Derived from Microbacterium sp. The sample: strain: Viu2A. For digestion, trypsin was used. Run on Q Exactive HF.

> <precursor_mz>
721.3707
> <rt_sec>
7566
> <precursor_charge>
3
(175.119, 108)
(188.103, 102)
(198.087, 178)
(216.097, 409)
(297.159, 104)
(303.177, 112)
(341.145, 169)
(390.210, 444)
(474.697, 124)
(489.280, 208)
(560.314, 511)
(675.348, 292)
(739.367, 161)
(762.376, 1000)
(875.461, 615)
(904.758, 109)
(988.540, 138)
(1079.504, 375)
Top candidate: NTVSDLLQSSEIISDAVSAGR (99%)
Modified residues: none
Theoretical neutral mass: 2161.0863 Da
Precursor error: +1.9 ppm
Observed mass: 2161.090 Da
Fragment assignments:
y1	175.119
y3	303.177
y4	390.210
y5	489.280
y6	560.314
y7	675.348
y8	762.376
y9	875.461
y10	988.540
b2	216.097
b2-H2O	198.087
b3-H2O	297.159
a2	188.103